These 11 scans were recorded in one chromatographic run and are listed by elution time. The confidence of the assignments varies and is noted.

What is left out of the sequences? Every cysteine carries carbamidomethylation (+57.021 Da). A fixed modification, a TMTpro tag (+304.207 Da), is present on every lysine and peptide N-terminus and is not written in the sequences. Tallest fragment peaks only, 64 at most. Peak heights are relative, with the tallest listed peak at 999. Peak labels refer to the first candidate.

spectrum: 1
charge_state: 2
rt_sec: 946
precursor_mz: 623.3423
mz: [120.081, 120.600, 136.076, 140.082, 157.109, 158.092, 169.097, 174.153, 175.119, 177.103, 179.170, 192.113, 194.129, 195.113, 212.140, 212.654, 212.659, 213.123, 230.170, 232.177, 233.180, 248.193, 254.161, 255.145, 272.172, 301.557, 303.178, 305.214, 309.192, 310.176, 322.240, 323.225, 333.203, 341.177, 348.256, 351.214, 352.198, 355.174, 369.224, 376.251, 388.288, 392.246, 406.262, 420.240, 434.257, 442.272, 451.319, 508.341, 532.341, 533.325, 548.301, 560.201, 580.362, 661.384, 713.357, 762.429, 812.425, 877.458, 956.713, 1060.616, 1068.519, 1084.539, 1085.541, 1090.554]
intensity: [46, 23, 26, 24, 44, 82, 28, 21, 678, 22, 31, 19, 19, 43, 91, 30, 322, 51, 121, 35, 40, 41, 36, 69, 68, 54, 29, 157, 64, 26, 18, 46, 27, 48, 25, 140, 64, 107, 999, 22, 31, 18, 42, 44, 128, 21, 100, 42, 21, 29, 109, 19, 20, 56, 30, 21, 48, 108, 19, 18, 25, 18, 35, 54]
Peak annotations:
175.119,y1
272.172,y2
369.224,y3
812.425,y7
434.257,b1
548.301,b2
661.384,b3
762.429,b4
877.458,b5
157.109,y1-H2O
158.092,y1-NH3
254.161,y2-H2O
255.145,y2-NH3
351.214,y3-H2O
352.198,y3-NH3
406.262,a1
195.113,internal PP
305.214,tag ion
Shortlist:
1. ENITDPPR (95%)
Error: +1.2 ppm
Organism: Rattus norvegicus
Neutral mass: 1244.670 Da

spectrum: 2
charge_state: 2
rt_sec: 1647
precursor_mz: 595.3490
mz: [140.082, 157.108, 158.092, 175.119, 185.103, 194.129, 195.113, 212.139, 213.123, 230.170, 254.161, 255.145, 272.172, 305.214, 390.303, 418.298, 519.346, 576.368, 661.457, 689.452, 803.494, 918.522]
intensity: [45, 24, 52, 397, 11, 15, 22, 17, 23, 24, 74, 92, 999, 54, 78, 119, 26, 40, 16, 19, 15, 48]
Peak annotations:
175.119,y1
272.172,y2
418.298,b1
519.346,b2
576.368,b3
689.452,b4
803.494,b5
918.522,b6
157.108,y1-H2O
158.092,y1-NH3
254.161,y2-H2O
255.145,y2-NH3
390.303,a1
661.457,a4
305.214,tag ion
Shortlist:
1. ITGINDPR (90%)
Error: +4.0 ppm
Organism: Rattus norvegicus
Neutral mass: 1188.683 Da

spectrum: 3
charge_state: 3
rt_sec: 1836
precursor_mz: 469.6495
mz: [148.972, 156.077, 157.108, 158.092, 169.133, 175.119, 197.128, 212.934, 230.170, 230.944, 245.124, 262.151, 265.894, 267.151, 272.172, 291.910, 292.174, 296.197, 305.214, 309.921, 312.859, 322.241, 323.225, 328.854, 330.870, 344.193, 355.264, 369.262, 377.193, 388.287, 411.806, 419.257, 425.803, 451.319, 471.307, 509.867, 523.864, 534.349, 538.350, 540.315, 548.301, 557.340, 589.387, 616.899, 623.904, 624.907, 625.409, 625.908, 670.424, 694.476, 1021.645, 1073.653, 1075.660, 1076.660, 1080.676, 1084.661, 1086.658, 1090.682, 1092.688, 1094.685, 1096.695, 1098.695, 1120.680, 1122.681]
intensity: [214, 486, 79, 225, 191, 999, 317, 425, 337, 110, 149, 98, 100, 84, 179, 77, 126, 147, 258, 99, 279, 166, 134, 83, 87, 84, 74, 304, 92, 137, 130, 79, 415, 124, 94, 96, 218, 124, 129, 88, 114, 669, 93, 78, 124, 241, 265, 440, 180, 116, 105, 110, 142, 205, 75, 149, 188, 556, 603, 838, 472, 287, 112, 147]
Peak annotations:
175.119,y1
262.151,y2
557.340,y5
670.424,y6
369.262,b1²⁺
425.803,b2²⁺
523.864,b4²⁺
157.108,y1-H2O
158.092,y1-NH3
245.124,y2-NH3
344.193,y3-NH3
540.315,y5-NH3
296.197,internal PVV
305.214,tag ion
Shortlist:
1. KIPVVSR (80%)
2. anything else (20%)
Neutral mass: 1405.927 Da

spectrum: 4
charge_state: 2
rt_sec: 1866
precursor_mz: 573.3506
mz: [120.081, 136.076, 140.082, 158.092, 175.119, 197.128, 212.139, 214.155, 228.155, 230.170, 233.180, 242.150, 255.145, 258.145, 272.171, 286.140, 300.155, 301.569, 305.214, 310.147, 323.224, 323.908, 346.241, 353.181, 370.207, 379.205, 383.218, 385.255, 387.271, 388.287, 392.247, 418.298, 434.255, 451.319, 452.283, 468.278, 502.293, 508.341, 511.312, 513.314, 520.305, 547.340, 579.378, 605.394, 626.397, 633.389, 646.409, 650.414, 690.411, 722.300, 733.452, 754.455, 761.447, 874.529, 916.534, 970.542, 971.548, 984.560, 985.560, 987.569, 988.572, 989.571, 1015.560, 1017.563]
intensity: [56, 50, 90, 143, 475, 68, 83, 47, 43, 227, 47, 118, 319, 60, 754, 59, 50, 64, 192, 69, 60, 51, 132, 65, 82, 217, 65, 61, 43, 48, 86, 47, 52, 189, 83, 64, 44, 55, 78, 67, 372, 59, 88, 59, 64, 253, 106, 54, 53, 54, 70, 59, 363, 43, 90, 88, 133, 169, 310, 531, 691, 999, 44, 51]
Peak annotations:
175.119,y1
272.171,y2
385.255,y3
513.314,y4
626.397,y5
754.455,y6
392.247,b1
520.305,b2
633.389,b3
761.447,b4
874.529,b5
158.092,y1-NH3
255.145,y2-NH3
502.293,b2-H2O
605.394,a3
733.452,a4
370.207,internal QLQ
452.283,internal LQIP
305.214,tag ion
Shortlist:
1. SQLQIPR (95%)
Error: -2.0 ppm
Neutral mass: 1144.687 Da

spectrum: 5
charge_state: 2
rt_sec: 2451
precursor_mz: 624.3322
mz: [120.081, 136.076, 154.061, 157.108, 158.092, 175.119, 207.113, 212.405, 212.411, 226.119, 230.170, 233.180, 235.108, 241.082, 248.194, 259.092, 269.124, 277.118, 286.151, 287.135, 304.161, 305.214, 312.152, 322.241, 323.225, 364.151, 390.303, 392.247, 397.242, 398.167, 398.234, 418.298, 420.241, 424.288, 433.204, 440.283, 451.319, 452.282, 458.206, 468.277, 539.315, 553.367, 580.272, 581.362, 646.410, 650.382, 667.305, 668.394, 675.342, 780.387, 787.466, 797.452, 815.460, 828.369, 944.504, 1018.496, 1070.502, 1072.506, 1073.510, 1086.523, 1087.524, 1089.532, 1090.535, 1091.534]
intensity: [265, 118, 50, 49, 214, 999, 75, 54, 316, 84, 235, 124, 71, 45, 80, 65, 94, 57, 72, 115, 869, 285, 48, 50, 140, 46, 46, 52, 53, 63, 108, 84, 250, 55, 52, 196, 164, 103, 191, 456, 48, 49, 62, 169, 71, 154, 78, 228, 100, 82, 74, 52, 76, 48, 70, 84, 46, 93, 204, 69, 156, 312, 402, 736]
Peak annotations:
175.119,y1
304.161,y2
433.204,y3
580.272,y4
667.305,y5
780.387,y6
468.277,b1
581.362,b2
668.394,b3
815.460,b4
944.504,b5
157.108,y1-H2O
158.092,y1-NH3
286.151,y2-H2O
287.135,y2-NH3
650.382,b3-H2O
797.452,b4-H2O
440.283,a1
553.367,a2
787.466,a4
207.113,internal SF-CO
235.108,internal SF
241.082,internal EE-H2O
259.092,internal EE
277.118,internal FE
364.151,internal SFE
120.081,imm F
136.076,imm Y
305.214,tag ion
Shortlist:
1. YISFEER (90%)
Error: -1.6 ppm
Organism: Rattus norvegicus
Neutral mass: 1246.650 Da

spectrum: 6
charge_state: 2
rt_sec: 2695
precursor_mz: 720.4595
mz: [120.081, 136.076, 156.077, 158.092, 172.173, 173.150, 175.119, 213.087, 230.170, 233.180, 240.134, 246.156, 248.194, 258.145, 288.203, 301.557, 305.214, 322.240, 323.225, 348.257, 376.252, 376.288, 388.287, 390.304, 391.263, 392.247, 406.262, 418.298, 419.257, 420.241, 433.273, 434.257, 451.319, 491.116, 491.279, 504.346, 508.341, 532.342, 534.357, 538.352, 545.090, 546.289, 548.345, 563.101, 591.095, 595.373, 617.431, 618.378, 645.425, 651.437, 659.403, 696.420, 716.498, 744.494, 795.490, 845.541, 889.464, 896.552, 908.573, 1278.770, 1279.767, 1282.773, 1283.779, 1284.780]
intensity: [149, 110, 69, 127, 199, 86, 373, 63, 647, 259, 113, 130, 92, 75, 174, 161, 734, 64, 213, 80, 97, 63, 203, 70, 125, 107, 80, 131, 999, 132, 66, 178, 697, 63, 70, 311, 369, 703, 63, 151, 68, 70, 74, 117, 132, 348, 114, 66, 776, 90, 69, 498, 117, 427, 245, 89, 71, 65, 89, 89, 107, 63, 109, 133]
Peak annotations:
451.319,y1
508.341,y2
595.373,y3
696.420,y4
795.490,y5
908.573,y6
419.257,b1
532.342,b2
645.425,b3
744.494,b4
845.541,b5
391.263,a1
504.346,a2
617.431,a3
716.498,a4
305.214,tag ion
Shortlist:
1. NLLVTSGK (95%)
Error: +2.8 ppm
Neutral mass: 1438.904 Da

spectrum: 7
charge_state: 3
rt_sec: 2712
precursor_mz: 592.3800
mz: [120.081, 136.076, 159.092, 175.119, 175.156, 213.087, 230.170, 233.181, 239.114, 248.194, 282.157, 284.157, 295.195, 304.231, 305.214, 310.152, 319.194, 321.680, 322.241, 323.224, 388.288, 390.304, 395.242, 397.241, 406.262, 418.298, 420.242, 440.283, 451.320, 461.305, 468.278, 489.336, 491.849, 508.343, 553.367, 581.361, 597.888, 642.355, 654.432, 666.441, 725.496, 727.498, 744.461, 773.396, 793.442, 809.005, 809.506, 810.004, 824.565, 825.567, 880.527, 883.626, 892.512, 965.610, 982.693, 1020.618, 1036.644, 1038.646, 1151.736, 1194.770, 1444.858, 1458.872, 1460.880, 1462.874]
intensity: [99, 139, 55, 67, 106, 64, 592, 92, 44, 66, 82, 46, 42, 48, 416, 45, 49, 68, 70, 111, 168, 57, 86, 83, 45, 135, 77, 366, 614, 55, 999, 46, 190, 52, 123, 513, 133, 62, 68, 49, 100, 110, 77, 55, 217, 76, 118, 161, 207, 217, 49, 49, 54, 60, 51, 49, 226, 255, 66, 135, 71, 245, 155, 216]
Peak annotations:
451.320,y1
883.626,y2
982.693,y3
491.849,y3²⁺
1194.770,y5
597.888,y5²⁺
654.432,y6²⁺
468.278,b1
581.361,b2
793.442,b4
892.512,b5
440.283,a1
553.367,a2
744.461,internal PDVK
136.076,imm Y
305.214,tag ion
Shortlist:
1. YLPDVKK (70%)
2. anything else (30%)
Neutral mass: 1774.118 Da

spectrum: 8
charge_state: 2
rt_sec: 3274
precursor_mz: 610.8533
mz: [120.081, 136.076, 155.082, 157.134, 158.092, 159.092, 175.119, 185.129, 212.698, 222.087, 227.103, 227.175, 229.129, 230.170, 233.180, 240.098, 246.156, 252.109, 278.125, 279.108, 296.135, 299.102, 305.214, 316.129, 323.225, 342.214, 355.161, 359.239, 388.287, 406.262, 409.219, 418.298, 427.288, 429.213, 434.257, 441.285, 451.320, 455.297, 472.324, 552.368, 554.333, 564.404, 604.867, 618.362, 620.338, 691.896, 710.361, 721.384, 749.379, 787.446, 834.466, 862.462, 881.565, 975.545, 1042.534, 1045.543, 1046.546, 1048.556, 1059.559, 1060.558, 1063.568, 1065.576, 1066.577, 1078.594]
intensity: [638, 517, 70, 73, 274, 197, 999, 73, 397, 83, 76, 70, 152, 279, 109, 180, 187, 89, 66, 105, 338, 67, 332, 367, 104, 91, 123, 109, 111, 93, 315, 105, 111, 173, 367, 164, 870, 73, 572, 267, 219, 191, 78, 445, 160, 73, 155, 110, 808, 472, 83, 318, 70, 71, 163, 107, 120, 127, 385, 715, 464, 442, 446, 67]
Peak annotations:
175.119,y1
246.156,y2
359.239,y3
472.324,y4
787.446,y6
434.257,b1
620.338,b2
749.379,b3
862.462,b4
975.545,b5
158.092,y1-NH3
229.129,y2-NH3
342.214,y3-NH3
455.297,y4-NH3
406.262,a1
721.384,a3
834.466,a4
429.213,internal WEI
159.092,imm W
305.214,tag ion
Shortlist:
1. EWEILAR (95%)
Error: +2.9 ppm
Organism: Rattus norvegicus
Neutral mass: 1219.692 Da

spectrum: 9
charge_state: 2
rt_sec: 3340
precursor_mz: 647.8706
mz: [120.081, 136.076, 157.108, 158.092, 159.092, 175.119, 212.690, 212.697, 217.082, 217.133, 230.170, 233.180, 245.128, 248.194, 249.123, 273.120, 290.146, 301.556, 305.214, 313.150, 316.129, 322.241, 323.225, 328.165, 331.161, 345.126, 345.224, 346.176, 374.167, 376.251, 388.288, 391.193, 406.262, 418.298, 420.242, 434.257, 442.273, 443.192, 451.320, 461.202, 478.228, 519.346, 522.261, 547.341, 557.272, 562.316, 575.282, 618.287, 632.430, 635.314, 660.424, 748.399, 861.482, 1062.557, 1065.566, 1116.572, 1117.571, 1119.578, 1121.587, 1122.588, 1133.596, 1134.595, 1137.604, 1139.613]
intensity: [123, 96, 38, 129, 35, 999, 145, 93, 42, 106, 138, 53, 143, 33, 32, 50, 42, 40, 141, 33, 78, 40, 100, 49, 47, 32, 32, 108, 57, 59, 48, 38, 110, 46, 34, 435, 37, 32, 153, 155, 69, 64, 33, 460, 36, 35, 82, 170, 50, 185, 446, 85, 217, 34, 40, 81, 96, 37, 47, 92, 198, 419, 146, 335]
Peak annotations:
175.119,y1
290.146,y2
391.193,y3
635.314,y5
748.399,y6
861.482,y7
434.257,b1
547.341,b2
660.424,b3
157.108,y1-H2O
158.092,y1-NH3
273.120,y2-NH3
374.167,y3-NH3
618.287,y5-NH3
406.262,a1
519.346,a2
632.430,a3
217.082,internal TD
217.133,internal PF-CO
245.128,internal PF
249.123,internal FT
328.165,internal PFT-H2O
346.176,internal PFT
461.202,internal PFTD
120.081,imm F
305.214,tag ion
Shortlist:
1. EILPFTDR (85%)
2. anything else (15%)
Error: +1.0 ppm
Organism: Rattus norvegicus
Neutral mass: 1293.727 Da

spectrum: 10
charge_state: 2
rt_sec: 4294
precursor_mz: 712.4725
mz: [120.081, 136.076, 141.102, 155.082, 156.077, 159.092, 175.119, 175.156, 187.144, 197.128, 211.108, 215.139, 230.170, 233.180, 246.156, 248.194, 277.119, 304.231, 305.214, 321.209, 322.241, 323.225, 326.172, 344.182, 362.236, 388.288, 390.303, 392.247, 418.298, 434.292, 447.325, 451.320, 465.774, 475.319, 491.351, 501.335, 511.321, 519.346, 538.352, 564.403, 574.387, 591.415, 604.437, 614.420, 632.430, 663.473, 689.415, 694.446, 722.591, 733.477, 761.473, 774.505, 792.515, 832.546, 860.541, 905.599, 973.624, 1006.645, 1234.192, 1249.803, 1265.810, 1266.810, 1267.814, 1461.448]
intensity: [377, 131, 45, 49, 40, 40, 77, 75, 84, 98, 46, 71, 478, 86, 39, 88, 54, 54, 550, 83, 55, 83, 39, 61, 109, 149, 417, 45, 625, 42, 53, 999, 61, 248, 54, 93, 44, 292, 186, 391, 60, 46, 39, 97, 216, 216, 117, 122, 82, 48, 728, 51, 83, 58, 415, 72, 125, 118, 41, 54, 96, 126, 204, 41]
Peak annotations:
451.320,y1
564.403,y2
663.473,y3
792.515,y4
905.599,y5
1006.645,y6
418.298,b1
519.346,b2
632.430,b3
761.473,b4
860.541,b5
973.624,b6
434.292,y1-NH3
774.505,y4-H2O
501.335,b2-H2O
614.420,b3-H2O
390.303,a1
491.351,a2
604.437,a3
733.477,a4
832.546,a5
187.144,internal TL-CO
197.128,internal TL-H2O
215.139,internal TL
326.172,internal TLE-H2O
344.182,internal TLE
305.214,tag ion
Shortlist:
1. LTLEVLK (85%)
2. anything else (15%)
Error: -0.2 ppm
Neutral mass: 1422.930 Da

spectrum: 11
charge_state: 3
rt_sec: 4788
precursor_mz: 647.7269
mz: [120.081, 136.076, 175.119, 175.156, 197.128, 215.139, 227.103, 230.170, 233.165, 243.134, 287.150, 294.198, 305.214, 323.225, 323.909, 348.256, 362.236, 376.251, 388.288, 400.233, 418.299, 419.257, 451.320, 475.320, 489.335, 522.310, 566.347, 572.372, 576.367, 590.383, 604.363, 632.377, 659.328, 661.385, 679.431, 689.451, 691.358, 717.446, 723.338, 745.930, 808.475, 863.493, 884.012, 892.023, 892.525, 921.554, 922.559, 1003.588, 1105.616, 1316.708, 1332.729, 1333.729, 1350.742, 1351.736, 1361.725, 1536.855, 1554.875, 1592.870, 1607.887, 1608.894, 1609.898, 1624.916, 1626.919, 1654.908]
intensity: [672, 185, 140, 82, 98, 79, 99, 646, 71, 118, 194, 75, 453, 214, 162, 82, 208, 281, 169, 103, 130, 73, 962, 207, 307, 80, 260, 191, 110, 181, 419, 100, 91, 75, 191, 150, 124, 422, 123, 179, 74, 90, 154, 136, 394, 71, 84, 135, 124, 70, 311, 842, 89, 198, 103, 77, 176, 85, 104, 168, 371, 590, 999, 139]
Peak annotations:
451.320,y1
566.347,y2
679.431,y3
808.475,y4
921.554,y5
362.236,b1
475.320,b2
604.363,b3
717.446,b4
745.930,b10²⁺
1003.588,b6-NH3
576.367,a3
689.451,a4
120.081,imm F
305.214,tag ion
Shortlist:
1. GLELFRLELDK (99%)
Error: -0.2 ppm
Organism: Rattus norvegicus
Neutral mass: 1940.159 Da

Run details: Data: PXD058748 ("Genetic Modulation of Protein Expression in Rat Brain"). Sample origin: Rattus norvegicus. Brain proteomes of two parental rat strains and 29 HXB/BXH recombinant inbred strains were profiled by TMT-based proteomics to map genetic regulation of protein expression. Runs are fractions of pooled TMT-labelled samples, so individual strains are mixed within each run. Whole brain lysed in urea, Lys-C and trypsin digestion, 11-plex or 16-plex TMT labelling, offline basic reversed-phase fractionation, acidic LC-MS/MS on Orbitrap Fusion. Proteolysis: trypsin. Precursors were fragmented using HCD; instrument: Orbitrap Fusion.